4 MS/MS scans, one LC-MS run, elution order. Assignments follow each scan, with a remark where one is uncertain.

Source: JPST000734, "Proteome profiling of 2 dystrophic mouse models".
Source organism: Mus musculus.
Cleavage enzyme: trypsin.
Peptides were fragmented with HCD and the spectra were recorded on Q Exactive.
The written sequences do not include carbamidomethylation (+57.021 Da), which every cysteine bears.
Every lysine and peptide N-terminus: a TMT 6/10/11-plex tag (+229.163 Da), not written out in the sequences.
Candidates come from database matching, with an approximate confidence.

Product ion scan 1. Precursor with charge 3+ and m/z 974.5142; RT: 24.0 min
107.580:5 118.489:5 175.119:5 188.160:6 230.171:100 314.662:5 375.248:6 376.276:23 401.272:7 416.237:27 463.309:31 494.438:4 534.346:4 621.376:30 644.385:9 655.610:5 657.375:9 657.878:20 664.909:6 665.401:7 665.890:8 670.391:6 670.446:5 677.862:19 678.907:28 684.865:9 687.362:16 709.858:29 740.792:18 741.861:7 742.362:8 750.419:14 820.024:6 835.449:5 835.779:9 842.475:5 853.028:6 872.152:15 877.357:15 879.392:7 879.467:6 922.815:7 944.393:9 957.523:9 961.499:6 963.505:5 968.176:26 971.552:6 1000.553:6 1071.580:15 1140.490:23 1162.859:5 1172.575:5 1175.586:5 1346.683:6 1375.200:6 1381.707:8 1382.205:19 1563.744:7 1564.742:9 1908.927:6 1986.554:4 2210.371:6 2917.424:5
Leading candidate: ADRDAAAVKPTENNEEESASK at M+2
Probability: 45%
Other candidates: ADRDAAAVKPTEN[+0.9840]NEEESASK at M+1 (confidence 25%); ADRDAAAVKPTENN[+0.9840]EEESASK at M+1 (confidence 25%)
Interpreted peaks under the best match: 376.28 [y1], 463.31 [y2], 534.35 [y3], 621.38 [y4], 750.42 [y5], 879.47 [y6], 1563.74 [y12], 416.24 [b2], 687.36 [b4], 678.91 [b9++], 842.48 [b12++], 670.39 [b9-NH3++], 968.18 [precursor-NH3+++], 230.17 [intact tag], 1564.74 [y12 M+1]

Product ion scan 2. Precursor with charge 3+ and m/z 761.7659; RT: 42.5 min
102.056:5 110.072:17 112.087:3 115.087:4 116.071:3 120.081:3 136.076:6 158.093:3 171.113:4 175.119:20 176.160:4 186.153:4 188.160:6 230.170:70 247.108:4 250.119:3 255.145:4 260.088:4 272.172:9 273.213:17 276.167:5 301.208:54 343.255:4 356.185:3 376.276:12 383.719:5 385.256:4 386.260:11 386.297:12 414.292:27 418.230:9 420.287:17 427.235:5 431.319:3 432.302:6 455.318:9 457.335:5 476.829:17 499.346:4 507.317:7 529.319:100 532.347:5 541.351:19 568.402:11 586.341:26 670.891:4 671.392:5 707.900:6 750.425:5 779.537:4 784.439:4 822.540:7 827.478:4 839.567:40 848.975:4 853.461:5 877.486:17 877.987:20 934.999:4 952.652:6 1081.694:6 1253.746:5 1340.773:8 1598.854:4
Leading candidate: AIN[+0.9840]GPTSASGDEIPKLPR at M+1
Probability: 90%
Interpreted peaks: 175.12 [y1], 272.17 [y2], 385.26 [y3], 839.57 [y5], 420.29 [y5++], 952.65 [y6], 476.83 [y6++], 1081.69 [y7], 541.35 [y7++], 1253.75 [y9], 1340.77 [y10], 670.89 [y10++], 848.98 [y14++], 877.49 [y15++], 935.00 [y16++], 301.21 [b1], 414.29 [b2], 529.32 [b3], 586.34 [b4], 784.44 [b6], 158.09 [y1-NH3], 255.15 [y2-NH3], 822.54 [y5-NH3], 532.35 [y7-H2O++], 853.46 [b7-H2O], 273.21 [a1], 386.30 [a2], 260.09 [int(SGD)], 455.32 [int(PK)], 568.40 [int(IPK)], 102.06 [imm(E)], 112.09 [imm(R-NH3)], 230.17 [intact tag], 671.39 [y10++ M+1], 877.99 [y15++ M+1]

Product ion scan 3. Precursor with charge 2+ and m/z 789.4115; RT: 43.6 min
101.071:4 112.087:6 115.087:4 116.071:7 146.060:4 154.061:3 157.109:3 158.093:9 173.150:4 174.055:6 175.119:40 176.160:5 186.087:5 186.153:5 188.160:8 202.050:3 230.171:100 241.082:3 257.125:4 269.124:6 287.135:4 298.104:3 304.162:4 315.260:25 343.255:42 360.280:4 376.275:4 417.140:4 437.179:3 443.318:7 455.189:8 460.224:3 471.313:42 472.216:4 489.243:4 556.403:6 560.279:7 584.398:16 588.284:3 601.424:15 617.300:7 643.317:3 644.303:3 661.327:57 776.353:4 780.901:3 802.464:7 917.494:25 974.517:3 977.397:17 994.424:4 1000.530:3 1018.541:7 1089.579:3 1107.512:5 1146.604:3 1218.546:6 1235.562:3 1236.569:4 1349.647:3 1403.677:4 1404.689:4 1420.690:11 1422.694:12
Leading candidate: LQIW[+31.9898]DTAGQER
Probability: 80%
Other candidates: another sequence or form (confidence 20%)
Interpreted peaks: 175.12 [y1], 304.16 [y2], 489.24 [y4], 560.28 [y5], 661.33 [y6], 776.35 [y7], 994.42 [y8], 1107.51 [y9], 1235.56 [y10], 343.26 [b1], 471.31 [b2], 584.40 [b3], 802.46 [b4], 917.49 [b5], 1018.54 [b6], 1089.58 [b7], 1146.60 [b8], 157.11 [y1-H2O], 158.09 [y1-NH3], 287.14 [y2-NH3], 472.22 [y4-NH3], 643.32 [y6-H2O], 644.30 [y6-NH3], 977.40 [y8-NH3], 1218.55 [y10-NH3], 1000.53 [b6-H2O], 315.26 [a1], 443.32 [a2], 556.40 [a3], 780.90 [precursor-NH3++], 186.09 [int(GQ)], 257.13 [int(AGQ)], 101.07 [imm(Q)], 112.09 [imm(R-NH3)], 230.17 [intact tag], 1236.57 [y10 M+1]

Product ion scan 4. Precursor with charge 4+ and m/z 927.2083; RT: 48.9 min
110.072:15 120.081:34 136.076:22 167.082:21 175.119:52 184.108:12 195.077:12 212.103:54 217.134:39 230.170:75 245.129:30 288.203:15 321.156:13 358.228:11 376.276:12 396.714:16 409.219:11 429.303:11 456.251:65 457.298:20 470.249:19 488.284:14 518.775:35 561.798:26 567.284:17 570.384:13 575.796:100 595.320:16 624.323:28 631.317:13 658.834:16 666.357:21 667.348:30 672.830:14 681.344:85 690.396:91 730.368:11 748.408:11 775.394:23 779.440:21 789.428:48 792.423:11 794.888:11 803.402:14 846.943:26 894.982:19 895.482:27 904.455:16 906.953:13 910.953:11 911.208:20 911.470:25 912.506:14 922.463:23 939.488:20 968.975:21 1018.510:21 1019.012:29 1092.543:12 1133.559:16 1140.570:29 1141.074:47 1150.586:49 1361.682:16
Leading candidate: ERYNFPNPNPFVEDDM[+15.9949]DKNEIASVAYR at M+1
Probability: 98%
Interpreted peaks: 175.12 [y1], 409.22 [y3], 595.32 [y5], 666.36 [y6], 779.44 [y7], 690.40 [y10++], 792.42 [b4], 396.71 [b4++], 939.49 [b5], 470.25 [b5++], 518.78 [b6++], 1150.59 [b7], 575.80 [b7++], 624.32 [b8++], 1361.68 [b9], 681.34 [b9++], 803.40 [b11++], 321.16 [y2-NH3], 775.39 [b4-NH3], 1133.56 [b7-NH3], 567.28 [b7-NH3++], 672.83 [b9-NH3++], 794.89 [b11-NH3++], 910.95 [precursor-CH4SO++++], 922.46 [precursor-H2O++++], 184.11 [int(PN-CO)], 212.10 [int(PN)], 217.13 [int(FP-CO)], 245.13 [int(FP)], 120.08 [imm(F)], 136.08 [imm(Y)], 230.17 [intact tag], 911.21 [precursor-CH4SO++++ M+1]